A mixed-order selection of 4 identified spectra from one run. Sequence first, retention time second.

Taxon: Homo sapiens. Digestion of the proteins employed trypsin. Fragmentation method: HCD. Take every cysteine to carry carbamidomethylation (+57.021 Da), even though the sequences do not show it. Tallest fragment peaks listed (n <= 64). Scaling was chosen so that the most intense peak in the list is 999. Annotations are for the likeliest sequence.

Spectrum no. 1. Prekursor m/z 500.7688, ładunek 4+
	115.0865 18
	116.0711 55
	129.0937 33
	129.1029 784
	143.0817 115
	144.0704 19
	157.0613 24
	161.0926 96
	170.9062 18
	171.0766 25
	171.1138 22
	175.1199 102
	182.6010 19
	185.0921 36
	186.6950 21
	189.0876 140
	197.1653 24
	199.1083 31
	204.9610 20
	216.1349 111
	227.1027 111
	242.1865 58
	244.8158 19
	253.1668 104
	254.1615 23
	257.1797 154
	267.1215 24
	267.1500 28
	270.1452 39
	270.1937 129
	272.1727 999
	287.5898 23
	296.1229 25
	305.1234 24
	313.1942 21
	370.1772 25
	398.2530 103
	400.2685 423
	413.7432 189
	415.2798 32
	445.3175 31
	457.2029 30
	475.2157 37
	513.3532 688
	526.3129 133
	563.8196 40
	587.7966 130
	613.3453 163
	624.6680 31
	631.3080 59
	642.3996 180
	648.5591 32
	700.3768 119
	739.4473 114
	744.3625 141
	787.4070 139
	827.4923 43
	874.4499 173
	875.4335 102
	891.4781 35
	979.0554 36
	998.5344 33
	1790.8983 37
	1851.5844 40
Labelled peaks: 175.1199 -> y1 +R, 272.1727 -> y2 +P, 400.2685 -> y3 +K, 513.3532 -> y4 +L, 257.1797 -> y4++, 642.3996 -> y5 +E, 739.4473 -> y6 +P, 413.7432 -> y7++ +S, 998.5344 -> y9 +GD, 563.8196 -> y10++ +K, 270.1937 -> b2 +LR, 398.2530 -> b3 +Q, 526.3129 -> b4 +Q, 613.3453 -> b5 +S, 700.3768 -> b6 +S, 787.4070 -> b7 +S, 874.4499 -> b8 +S, 587.7966 -> b11++ +KGD, 631.3080 -> b12++ +S, 744.3625 -> b14++ +PE, 254.1615 -> y2-H2O, 253.1668 -> b2-NH3, 185.0921 -> int(SP), 199.1083 -> int(PE-CO), 216.1349 -> int(SK), 227.1027 -> int(PE), 242.1865 -> int(LK)
First choice: LRQQSSSSKGDSPELKPR, probability 99%
RT: 19.9 min

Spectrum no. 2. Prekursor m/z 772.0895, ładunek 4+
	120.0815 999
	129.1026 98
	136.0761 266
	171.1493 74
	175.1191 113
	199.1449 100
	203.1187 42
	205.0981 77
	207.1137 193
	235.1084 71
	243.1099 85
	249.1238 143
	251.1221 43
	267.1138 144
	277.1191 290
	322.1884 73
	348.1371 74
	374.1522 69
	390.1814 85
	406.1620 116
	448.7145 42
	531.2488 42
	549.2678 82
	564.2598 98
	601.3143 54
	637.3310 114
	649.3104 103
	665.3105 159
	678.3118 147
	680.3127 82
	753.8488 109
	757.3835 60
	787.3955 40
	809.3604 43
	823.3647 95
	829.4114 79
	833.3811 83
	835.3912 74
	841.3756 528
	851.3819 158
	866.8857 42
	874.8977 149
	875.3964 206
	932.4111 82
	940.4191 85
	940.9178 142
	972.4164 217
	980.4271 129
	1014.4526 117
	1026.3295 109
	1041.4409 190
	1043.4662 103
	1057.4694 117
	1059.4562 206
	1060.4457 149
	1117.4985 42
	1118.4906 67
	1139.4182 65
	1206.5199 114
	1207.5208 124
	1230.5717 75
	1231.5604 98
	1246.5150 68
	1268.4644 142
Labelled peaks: 175.1191 -> y1 +R, 564.2598 -> y4 +NM(+15.99)Q, 665.3105 -> y5 +T, 851.3819 -> y6 +W, 980.4271 -> y7 +E, 1117.4985 -> y8 +H, 1246.5150 -> y9 +E, 680.3127 -> y10++ +L, 753.8488 -> y11++ +F, 874.8977 -> y13++ +NQ, 940.4191 -> y14++ +M, 1057.4694 -> y16++ +SF, 205.0981 -> b2 +FG, 549.2678 -> b5 +SKE, 678.3118 -> b6 +E, 841.3756 -> b7 +Y, 972.4164 -> b8 +M, 1059.4562 -> b9 +S, 1206.5199 -> b10 +F, 833.3811 -> y6-H2O, 809.3604 -> y12-NH3++, 823.3647 -> b7-H2O, 1041.4409 -> b9-H2O, 207.1137 -> int(SF-CO), 235.1084 -> int(SF), 243.1099 -> int(NQ), 374.1522 -> int(MNQ), 390.1814 -> int(NQF), 120.0815 -> immonium F, 136.0761 -> immonium Y, 875.3964 -> y13++ M+1, 940.9178 -> y14++ M+1, 1207.5208 -> b10 M+1
First choice: FGSKEEYMSFMNQFLEHEWTNM(+15.99)QR, probability 99%
RT: 55.7 min

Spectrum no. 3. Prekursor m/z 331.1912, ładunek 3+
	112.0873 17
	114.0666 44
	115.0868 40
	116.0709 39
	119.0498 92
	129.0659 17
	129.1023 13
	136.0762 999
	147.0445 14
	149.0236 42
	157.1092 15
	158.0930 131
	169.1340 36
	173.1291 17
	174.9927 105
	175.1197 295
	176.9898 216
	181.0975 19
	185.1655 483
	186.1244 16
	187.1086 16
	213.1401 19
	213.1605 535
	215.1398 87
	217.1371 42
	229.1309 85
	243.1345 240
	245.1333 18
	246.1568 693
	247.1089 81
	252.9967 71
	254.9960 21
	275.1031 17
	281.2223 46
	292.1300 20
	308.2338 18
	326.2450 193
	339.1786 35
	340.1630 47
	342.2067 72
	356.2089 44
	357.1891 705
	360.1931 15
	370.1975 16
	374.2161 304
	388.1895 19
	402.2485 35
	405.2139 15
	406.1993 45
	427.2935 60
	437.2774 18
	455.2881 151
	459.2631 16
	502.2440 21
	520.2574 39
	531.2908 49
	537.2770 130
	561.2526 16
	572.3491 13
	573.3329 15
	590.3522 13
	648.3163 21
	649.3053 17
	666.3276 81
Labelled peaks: 175.1197 -> y1 +R, 246.1568 -> y2 +A, 374.2161 -> y3 +Q, 537.2770 -> y4 +Y, 666.3276 -> y5 +E, 213.1605 -> b2 +LV, 326.2450 -> b3 +L, 455.2881 -> b4 +E, 157.1092 -> y1-H2O, 158.0930 -> y1-NH3, 229.1309 -> y2-NH3, 357.1891 -> y3-NH3, 520.2574 -> y4-NH3, 648.3163 -> y5-H2O, 308.2338 -> b3-H2O, 437.2774 -> b4-H2O, 185.1655 -> a2, 427.2935 -> a4, 215.1398 -> int(LE-CO), 243.1345 -> int(LE), 292.1300 -> int(YQ), 342.2067 -> int(VLE), 388.1895 -> int(LEY-H2O), 406.1993 -> int(LEY), 112.0873 -> immonium R-NH3, 136.0762 -> immonium Y
First choice: LVLEYQAR, probability 99%
RT: 32.7 min

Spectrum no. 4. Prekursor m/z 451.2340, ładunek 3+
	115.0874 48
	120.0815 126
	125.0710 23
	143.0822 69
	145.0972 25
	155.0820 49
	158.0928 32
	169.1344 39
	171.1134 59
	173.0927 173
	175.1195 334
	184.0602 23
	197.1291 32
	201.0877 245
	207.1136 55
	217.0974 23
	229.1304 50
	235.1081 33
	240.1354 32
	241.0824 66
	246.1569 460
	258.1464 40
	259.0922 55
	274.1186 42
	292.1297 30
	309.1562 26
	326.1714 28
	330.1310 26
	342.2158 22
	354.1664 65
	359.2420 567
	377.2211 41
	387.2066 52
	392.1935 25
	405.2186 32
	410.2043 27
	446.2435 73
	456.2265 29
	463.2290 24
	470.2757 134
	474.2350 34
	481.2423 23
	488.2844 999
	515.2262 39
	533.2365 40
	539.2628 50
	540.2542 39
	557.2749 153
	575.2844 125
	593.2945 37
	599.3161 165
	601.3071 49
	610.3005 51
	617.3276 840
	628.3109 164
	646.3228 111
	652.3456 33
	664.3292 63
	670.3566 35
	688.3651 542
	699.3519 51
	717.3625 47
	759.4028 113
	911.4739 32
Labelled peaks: 175.1195 -> y1 +R, 246.1569 -> y2 +A, 359.2420 -> y3 +L, 488.2844 -> y4 +E, 617.3276 -> y5 +E, 688.3651 -> y6 +A, 759.4028 -> y7 +A, 171.1134 -> b2 +LG, 258.1464 -> b3 +S, 405.2186 -> b4 +F, 593.2945 -> b6 +ST, 664.3292 -> b7 +A, 158.0928 -> y1-NH3, 229.1304 -> y2-NH3, 342.2158 -> y3-NH3, 470.2757 -> y4-H2O, 599.3161 -> y5-H2O, 670.3566 -> y6-H2O, 539.2628 -> y10-NH3++, 240.1354 -> b3-H2O, 387.2066 -> b4-H2O, 575.2844 -> b6-H2O, 646.3228 -> b7-H2O, 717.3625 -> b8-H2O, 377.2211 -> a4, 115.0874 -> int(AA-CO), 143.0822 -> int(AA), 145.0972 -> int(TA-CO), 155.0820 -> int(TA-H2O), 173.0927 -> int(TA), 201.0877 -> int(AE), 207.1136 -> int(SF-CO), 217.0974 -> int(SF-H2O), 235.1081 -> int(SF), 241.0824 -> int(EE-H2O), 259.0922 -> int(EE), 274.1186 -> int(GSF-H2O), 292.1297 -> int(GSF), 330.1310 -> int(AEE), 120.0815 -> immonium F
First choice: LGSFSTAAEELAR, probability 99%
RT: 41.2 min